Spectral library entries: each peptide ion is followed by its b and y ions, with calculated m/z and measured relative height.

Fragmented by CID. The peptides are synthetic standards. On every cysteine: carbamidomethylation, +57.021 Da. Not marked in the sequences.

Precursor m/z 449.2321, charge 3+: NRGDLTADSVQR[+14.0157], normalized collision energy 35
317.193 Th, 100 = y2
515.252 Th, 82 = b10(2+)
364.688 Th, 81 = b7(2+)
422.201 Th, 80 = b8(2+)
618.321 Th, 76 = y5
465.717 Th, 60 = b9(2+)
329.169 Th, 56 = b6(2+)
416.262 Th, 55 = y3
657.331 Th, 46 = b6
503.294 Th, 42 = y4
579.281 Th, 38 = b11(2+)
345.182 Th, 33 = y6(2+)
309.664 Th, 23 = y5(2+)
556.284 Th, 23 = b5
689.358 Th, 19 = y6
728.369 Th, 19 = b7
189.135 Th, 14 = y1
395.706 Th, 12 = y7(2+)
443.200 Th, 12 = b4
252.150 Th, 9 = y4(2+)
843.396 Th, 5 = b8
208.634 Th, 3 = y3(2+)
930.428 Th, 3 = b9
159.100 Th, 2 = y2(2+)
278.646 Th, 2 = b5(2+)
328.173 Th, 2 = b3
790.405 Th, 2 = y7
136.079 Th, 1 = b2(2+)
271.151 Th, 1 = b2

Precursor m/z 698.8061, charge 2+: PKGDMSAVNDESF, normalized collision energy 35
786.381 Th, 100 = b8
616.276 Th, 67 = b6
1144.494 Th, 39 = b11
687.313 Th, 29 = b7
1015.451 Th, 29 = b10
900.424 Th, 27 = b9
529.244 Th, 25 = b5
508.229 Th, 24 = b10(2+)
611.231 Th, 21 = y5
572.751 Th, 19 = b11(2+)
253.118 Th, 17 = y2
398.203 Th, 10 = b4
868.368 Th, 7 = y8
999.409 Th, 7 = y9
781.336 Th, 6 = y7
1231.526 Th, 6 = b12
226.155 Th, 5 = b2
382.161 Th, 5 = y3
710.299 Th, 5 = y6
497.188 Th, 4 = y4
650.280 Th, 3 = y12(2+)
1171.457 Th, 3 = y11
283.176 Th, 2 = b3
450.716 Th, 2 = b9(2+)
1114.436 Th, 2 = y10
393.694 Th, 1 = b8(2+)
1299.552 Th, 1 = y12

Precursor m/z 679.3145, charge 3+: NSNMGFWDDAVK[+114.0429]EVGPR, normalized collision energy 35
795.389 Th, 100 = y13(2+)
804.841 Th, 73 = b13(2+)
860.909 Th, 47 = y14(2+)
917.931 Th, 31 = y15(2+)
329.193 Th, 23 = y3
557.304 Th, 16 = y5
693.344 Th, 16 = y11(2+)
651.255 Th, 12 = b6
766.878 Th, 12 = y12(2+)
799.442 Th, 11 = y6
428.262 Th, 10 = y4
447.166 Th, 10 = b4
316.125 Th, 9 = b3
272.172 Th, 8 = y2
400.225 Th, 8 = y6(2+)
449.759 Th, 7 = y7(2+)
600.304 Th, 7 = y10(2+)
542.791 Th, 6 = y9(2+)
961.447 Th, 6 = y16(2+)
485.277 Th, 5 = y8(2+)
202.082 Th, 4 = b2
740.320 Th, 4 = b12(2+)
837.335 Th, 4 = b7
952.362 Th, 4 = b8
854.375 Th, 3 = b14(2+)
882.886 Th, 3 = b15(2+)
898.510 Th, 3 = y7
504.187 Th, 2 = b5
931.412 Th, 2 = b16(2+)
1237.494 Th, 2 = b11
1067.389 Th, 1 = b9
1084.575 Th, 1 = y9

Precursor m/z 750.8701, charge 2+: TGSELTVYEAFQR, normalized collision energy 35
813.389 Th, 100 = y6
1013.505 Th, 54 = y8
912.457 Th, 34 = y7
650.326 Th, 27 = y5
521.283 Th, 26 = y4
450.246 Th, 24 = y3
688.351 Th, 17 = b7
1126.589 Th, 12 = y9
488.235 Th, 11 = b5
1051.494 Th, 11 = b10
671.836 Th, 10 = y11(2+)
589.283 Th, 7 = b6
851.415 Th, 7 = b8
980.457 Th, 7 = b9
303.178 Th, 5 = y2
375.151 Th, 4 = b4
1198.563 Th, 4 = b11
1326.621 Th, 4 = b12
1255.632 Th, 1 = y10

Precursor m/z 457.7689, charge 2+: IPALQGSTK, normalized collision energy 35
401.227 Th, 100 = y8(2+)
704.394 Th, 18 = y7
801.446 Th, 13 = y8
392.214 Th, 4 = y4
520.273 Th, 4 = y5
633.357 Th, 4 = y6
211.144 Th, 3 = b2
282.181 Th, 2 = b3
395.265 Th, 1 = b4
523.324 Th, 1 = b5

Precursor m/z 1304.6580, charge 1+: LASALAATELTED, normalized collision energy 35
1171.620 Th, 100 = b12
941.530 Th, 90 = b10
1042.578 Th, 73 = b11
828.446 Th, 62 = b9
699.404 Th, 18 = b8
778.346 Th, 12 = y7
849.384 Th, 12 = y8
962.468 Th, 10 = y9
598.356 Th, 8 = b7
707.309 Th, 8 = y6
527.319 Th, 5 = b6
1033.505 Th, 5 = y10
1120.537 Th, 5 = y11

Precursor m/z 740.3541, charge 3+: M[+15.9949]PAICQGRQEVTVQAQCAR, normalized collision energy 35
895.923 Th, 100 = y15(2+)
952.465 Th, 90 = y16(2+)
733.341 Th, 76 = y6
987.983 Th, 71 = y17(2+)
605.282 Th, 67 = y5
933.457 Th, 66 = y8
807.890 Th, 52 = b14(2+)
694.326 Th, 48 = b12(2+)
723.368 Th, 47 = y12(2+)
643.803 Th, 43 = b11(2+)
594.268 Th, 41 = b10(2+)
534.245 Th, 40 = y4
1036.510 Th, 34 = y18(2+)
832.409 Th, 33 = y7
843.409 Th, 33 = b15(2+)
717.306 Th, 26 = b6
429.217 Th, 16 = b4
815.908 Th, 16 = y14(2+)
406.187 Th, 14 = y3
907.438 Th, 14 = b16(2+)
1032.526 Th, 14 = y9
529.747 Th, 12 = b9(2+)
751.878 Th, 12 = y13(2+)
1022.972 Th, 10 = b18(2+)
245.095 Th, 9 = b2
316.133 Th, 9 = b3
589.247 Th, 9 = b5
645.317 Th, 7 = y11(2+)
416.708 Th, 5 = y7(2+)
467.232 Th, 5 = y8(2+)
516.766 Th, 5 = y9(2+)
581.288 Th, 5 = y10(2+)
930.428 Th, 5 = b8
1058.487 Th, 5 = b9
1187.530 Th, 5 = b10
1286.598 Th, 5 = b11
246.156 Th, 3 = y2
465.718 Th, 3 = b8(2+)
743.861 Th, 3 = b13(2+)
774.327 Th, 3 = b7
1161.568 Th, 3 = y10
1486.714 Th, 3 = b13
367.174 Th, 2 = y6(2+)
1387.646 Th, 2 = b12

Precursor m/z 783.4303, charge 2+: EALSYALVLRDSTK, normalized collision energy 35
719.405 Th, 100 = y6
818.473 Th, 62 = y7
1002.594 Th, 62 = y9
931.557 Th, 54 = y8
606.321 Th, 38 = y5
1231.668 Th, 38 = b11
626.848 Th, 31 = y11(2+)
683.390 Th, 31 = y12(2+)
718.909 Th, 31 = y13(2+)
1165.658 Th, 31 = y10
335.193 Th, 23 = y3
1419.748 Th, 23 = b13
1116.641 Th, 19 = b10
1252.690 Th, 19 = y11
635.304 Th, 15 = b6
748.388 Th, 15 = b7
450.219 Th, 12 = y4
583.332 Th, 12 = y10(2+)
710.378 Th, 12 = b13(2+)
847.456 Th, 12 = b8
1318.700 Th, 12 = b12
558.824 Th, 8 = b10(2+)
564.266 Th, 8 = b5
616.338 Th, 8 = b11(2+)
659.854 Th, 8 = b12(2+)
960.540 Th, 8 = b9
1436.811 Th, 8 = y13
409.740 Th, 4 = y7(2+)

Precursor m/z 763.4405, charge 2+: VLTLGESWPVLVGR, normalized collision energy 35
640.414 Th, 100 = y6
826.493 Th, 47 = y7
1099.589 Th, 47 = y10
913.525 Th, 40 = y8
657.364 Th, 28 = y12(2+)
886.467 Th, 22 = b8
1042.568 Th, 19 = y9
331.209 Th, 14 = y3
444.293 Th, 14 = y4
232.140 Th, 13 = y2
1294.741 Th, 12 = b12
700.388 Th, 11 = b7
1212.674 Th, 9 = y11
613.356 Th, 8 = b6
1082.588 Th, 8 = b10
314.207 Th, 6 = b3
1195.672 Th, 6 = b11
1313.721 Th, 6 = y12
606.840 Th, 4 = y11(2+)
427.292 Th, 3 = b4
484.313 Th, 3 = b5
543.361 Th, 3 = y5
713.906 Th, 3 = y13(2+)
550.298 Th, 2 = y10(2+)
983.520 Th, 2 = b9
457.266 Th, 1 = y8(2+)

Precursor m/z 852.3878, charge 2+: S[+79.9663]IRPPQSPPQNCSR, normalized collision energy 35
768.889 Th, 100 = y13(2+)
1267.585 Th, 56 = y11
712.347 Th, 38 = y12(2+)
437.191 Th, 18 = b3
472.223 Th, 15 = b8(2+)
858.389 Th, 5 = y7
584.779 Th, 4 = b10(2+)
759.355 Th, 4 = b6
634.296 Th, 3 = y11(2+)
664.283 Th, 2 = y5
721.816 Th, 1 = b12(2+)
945.421 Th, 1 = y8